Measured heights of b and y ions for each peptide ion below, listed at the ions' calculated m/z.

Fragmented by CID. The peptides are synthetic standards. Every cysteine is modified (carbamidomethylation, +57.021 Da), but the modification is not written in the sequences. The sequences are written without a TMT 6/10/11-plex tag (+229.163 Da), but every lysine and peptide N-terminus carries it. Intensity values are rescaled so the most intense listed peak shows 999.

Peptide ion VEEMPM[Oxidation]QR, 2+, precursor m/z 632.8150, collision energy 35
[458.28, 250] [b2]
[547.27, 250] [y4]
[587.32, 999] [b3]
[678.31, 500] [y5]
[718.36, 749] [b4]

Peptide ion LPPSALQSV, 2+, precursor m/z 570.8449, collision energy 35
[205.12, 154] [y2]
[333.18, 154] [y3]
[343.25, 999] [b1]
[446.26, 77] [y4]
[517.30, 77] [y5]
[624.39, 115] [b4]
[695.43, 768] [b5]
[798.44, 961] [y8]
[808.51, 576] [b6]
[936.57, 461] [b7]

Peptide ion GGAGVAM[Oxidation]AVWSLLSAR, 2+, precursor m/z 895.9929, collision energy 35
[287.19, 143] [b1]
[333.19, 86] [y3]
[344.21, 143] [b2]
[415.25, 314] [b3]
[446.27, 200] [y4]
[466.27, 57] [y8^2+]
[472.27, 542] [b4]
[559.36, 228] [y5]
[571.34, 999] [b5]
[610.83, 86] [y11^2+]
[642.38, 742] [b6]
[646.39, 428] [y6]
[688.87, 57] [y13^2+]
[724.39, 57] [y14^2+]
[752.90, 314] [y15^2+]
[789.41, 257] [b7]
[832.47, 885] [y7]
[860.45, 400] [b8]
[931.54, 400] [y8]
[959.52, 514] [b9]
[1002.57, 457] [y9]
[1145.60, 257] [b10]
[1149.61, 200] [y10]
[1220.65, 428] [y11]
[1232.63, 143] [b11]
[1319.71, 86] [y12]
[1345.71, 86] [b12]
[1376.74, 171] [y13]
[1447.77, 86] [y14]
[1458.80, 143] [b13]
[1504.79, 57] [y15]
[1616.87, 57] [b15]

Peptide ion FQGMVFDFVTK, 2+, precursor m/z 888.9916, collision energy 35
[376.28, 170] [y1]
[377.24, 160] [b1]
[477.32, 330] [y2]
[505.30, 180] [b2]
[562.32, 160] [b3]
[576.39, 130] [y3]
[693.36, 360] [b4]
[723.46, 999] [y4]
[792.43, 340] [b5]
[838.49, 190] [y5]
[939.50, 130] [b6]
[985.56, 360] [y6]
[1054.52, 939] [b7]
[1084.62, 200] [y7]
[1201.59, 150] [b8]
[1215.66, 80] [y8]
[1272.69, 260] [y9]
[1300.66, 210] [b9]
[1400.74, 130] [y10]
[1401.71, 150] [b10]

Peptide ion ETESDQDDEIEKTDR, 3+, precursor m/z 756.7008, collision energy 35
[359.21, 50] [b1]
[374.73, 90] [y4^2+]
[391.19, 10] [y3]
[439.25, 20] [y5^2+]
[460.26, 30] [b2]
[495.79, 150] [y6^2+]
[560.31, 509] [y7^2+]
[589.30, 110] [b3]
[617.83, 509] [y8^2+]
[675.34, 30] [y9^2+]
[676.34, 60] [b4]
[739.37, 350] [y10^2+]
[748.45, 20] [y4]
[791.36, 460] [b5]
[796.88, 20] [y11^2+]
[840.40, 110] [y12^2+]
[877.49, 30] [y5]
[904.92, 20] [y13^2+]
[919.42, 40] [b6]
[939.45, 60] [b12^2+]
[955.44, 140] [y14^2+]
[989.98, 20] [b13^2+]
[990.58, 30] [y6]
[1034.45, 280] [b7]
[1047.49, 999] [b14^2+]
[1119.62, 10] [y7]
[1149.47, 220] [b8]
[1234.65, 10] [y8]
[1278.52, 60] [b9]
[1391.60, 10] [b10]
[1520.64, 30] [b11]

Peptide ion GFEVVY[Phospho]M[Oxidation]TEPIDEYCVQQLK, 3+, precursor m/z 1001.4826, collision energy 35
[376.28, 636] [y1]
[434.26, 39] [b2]
[489.36, 350] [y2]
[502.79, 39] [y6^2+]
[563.30, 39] [b3]
[584.32, 65] [y7^2+]
[617.42, 285] [y3]
[648.84, 26] [y8^2+]
[662.37, 91] [b4]
[706.36, 78] [y9^2+]
[745.48, 376] [y4]
[761.44, 298] [b5]
[762.90, 143] [y10^2+]
[811.43, 999] [y11^2+]
[844.55, 259] [y5]
[875.95, 78] [y12^2+]
[926.47, 169] [y13^2+]
[1004.58, 65] [y6]
[1121.50, 78] [y15^2+]
[1151.50, 104] [b7]
[1167.64, 130] [y7]
[1171.04, 52] [y16^2+]
[1220.57, 52] [y17^2+]
[1252.55, 52] [b8]
[1285.09, 39] [y18^2+]
[1296.68, 52] [y8]
[1358.63, 13] [y19^2+]
[1381.59, 830] [b9]
[1411.71, 104] [y9]
[1478.65, 13] [b10]
[1524.79, 13] [y10]
[1591.73, 130] [b11]
[1621.85, 52] [y11]
[1706.76, 26] [b12]
[1835.80, 26] [b13]
[1998.86, 39] [b14]